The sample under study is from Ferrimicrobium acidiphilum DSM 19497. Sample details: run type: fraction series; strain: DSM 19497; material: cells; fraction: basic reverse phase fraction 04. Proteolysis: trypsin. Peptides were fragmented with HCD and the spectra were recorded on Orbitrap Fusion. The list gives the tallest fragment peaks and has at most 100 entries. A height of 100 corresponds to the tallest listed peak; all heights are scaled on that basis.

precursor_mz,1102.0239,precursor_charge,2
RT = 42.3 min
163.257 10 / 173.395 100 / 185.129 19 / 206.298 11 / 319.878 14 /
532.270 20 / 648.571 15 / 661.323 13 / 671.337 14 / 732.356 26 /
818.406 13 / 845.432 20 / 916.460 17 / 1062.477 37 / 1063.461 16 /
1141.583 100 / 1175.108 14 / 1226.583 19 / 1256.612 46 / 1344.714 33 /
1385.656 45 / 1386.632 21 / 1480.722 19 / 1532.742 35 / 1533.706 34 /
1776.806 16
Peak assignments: b2 185.129, y4 532.270, y5 661.323, b6 671.337, y6 732.356, b7 818.406, y7 845.432, y8 916.460, b9 1062.477, y10 1141.583, y11 1256.612, y12 1385.656, y13 1532.742, y15 1776.806
Best match: IALEN(+0.98)EFEDPQALAELEDR (confidence 95%)
PTMs: deamidation on N5
Molecular formula: C95H147N23O37
Monoisotopic mass: 2202.0328 Da
Intensity explained: 58%
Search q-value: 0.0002
Organism: Ferrimicrobium acidiphilum
Measured neutral mass: 2202.033 Da